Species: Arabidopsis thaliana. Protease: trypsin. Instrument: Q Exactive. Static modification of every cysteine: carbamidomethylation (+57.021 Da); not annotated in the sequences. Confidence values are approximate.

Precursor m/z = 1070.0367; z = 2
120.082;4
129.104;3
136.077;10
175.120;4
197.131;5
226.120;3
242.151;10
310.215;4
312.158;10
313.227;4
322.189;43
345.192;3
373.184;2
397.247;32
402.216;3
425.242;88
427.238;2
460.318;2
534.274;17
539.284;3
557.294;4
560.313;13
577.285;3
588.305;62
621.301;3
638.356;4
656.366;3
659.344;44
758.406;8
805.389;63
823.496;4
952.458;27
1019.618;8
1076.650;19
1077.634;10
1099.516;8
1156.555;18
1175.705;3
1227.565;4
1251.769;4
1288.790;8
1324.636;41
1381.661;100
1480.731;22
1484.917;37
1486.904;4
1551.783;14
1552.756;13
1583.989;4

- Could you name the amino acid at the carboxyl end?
  Arginine, symbol R.

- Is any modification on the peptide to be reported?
  Yes. The peptide carries the following: cyclisation to pyroglutamate on the N-terminus.

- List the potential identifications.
  [-17.0265]-QSLLYAVGPAGFFPSSPDFR
Conf.: very high, 99%

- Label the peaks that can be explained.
  y13 1381.66 | b4 425.24 | y7 805.39 | b5 588.31 | b6 659.34 | y2 322.19 | y12 1324.64 | a4 397.25 | y8 952.46 | y14 1480.73 | y10 1156.56 | y4 534.27 | y15 1551.78 | a5 560.31 | b3 312.16 | Imm-Y 136.08 | b7 758.41 | y9 1099.52 | y1 175.12 | Imm-F 120.08 | y5 621.30 | int. GPA 226.12